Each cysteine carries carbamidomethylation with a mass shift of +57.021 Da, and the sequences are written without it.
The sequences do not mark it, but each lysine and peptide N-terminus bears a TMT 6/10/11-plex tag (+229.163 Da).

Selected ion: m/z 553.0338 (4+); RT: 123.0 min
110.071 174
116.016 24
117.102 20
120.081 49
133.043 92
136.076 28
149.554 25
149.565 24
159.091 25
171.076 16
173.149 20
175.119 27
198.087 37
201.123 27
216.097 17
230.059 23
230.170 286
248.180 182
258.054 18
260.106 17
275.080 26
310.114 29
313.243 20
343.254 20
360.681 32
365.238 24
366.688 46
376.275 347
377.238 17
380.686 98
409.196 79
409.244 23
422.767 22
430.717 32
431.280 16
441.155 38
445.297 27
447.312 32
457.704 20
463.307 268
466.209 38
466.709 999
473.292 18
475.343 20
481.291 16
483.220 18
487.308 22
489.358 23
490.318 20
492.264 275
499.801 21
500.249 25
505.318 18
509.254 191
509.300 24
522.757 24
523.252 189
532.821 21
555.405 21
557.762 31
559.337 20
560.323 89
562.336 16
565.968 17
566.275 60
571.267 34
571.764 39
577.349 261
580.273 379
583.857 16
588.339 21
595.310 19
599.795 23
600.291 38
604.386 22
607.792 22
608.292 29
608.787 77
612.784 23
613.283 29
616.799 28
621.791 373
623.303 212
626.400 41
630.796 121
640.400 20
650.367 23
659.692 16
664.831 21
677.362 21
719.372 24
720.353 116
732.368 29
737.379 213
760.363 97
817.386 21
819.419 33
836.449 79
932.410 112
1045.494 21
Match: FDMHGDINTIVCNSK
Probability correct: 99%
Not ruled out: none
Chemical formula: C89[13C]8H155N23[15N]2O29S2
Error: -0.5 ppm
Order not shown by the fragments: none
Ions assigned:
376.275  y1 +K
463.307  y2 +S
577.349  y3 +N
737.379  y4 +C
836.449  y5 +V
377.238  b1 +F
492.264  b2 +D
623.303  b3 +M
760.363  b4 +H
380.686  b4^2
817.386  b5 +G
409.196  b5^2
932.410  b6 +D
466.709  b6^2
1045.494  b7 +I
523.252  b7^2
580.273  b8^2 +N
630.796  b9^2 +T
445.297  y2-H2O
559.337  y3-H2O
560.323  y3-NH3
719.372  y4-H2O
720.353  y4-NH3
360.681  y4-NH3^2
819.419  y5-NH3
457.704  b6-H2O^2
571.267  b8-H2O^2
571.764  b8-NH3^2
621.791  b9-H2O^2
595.310  a3
732.368  a4
198.087  internal-NT-H2O
216.097  internal-NT
260.106  internal-VC
275.080  internal-CN
310.114  internal-HGD
441.155  internal-DMHG
110.071  immonium H
120.081  immonium F
133.043  immonium C(cam)
230.170  whole tag

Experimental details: The specimen is from Sus scrofa domesticus. Enzymatic digestion was performed using trypsin. The spectra come from Orbitrap Fusion, and fragmentation was by HCD.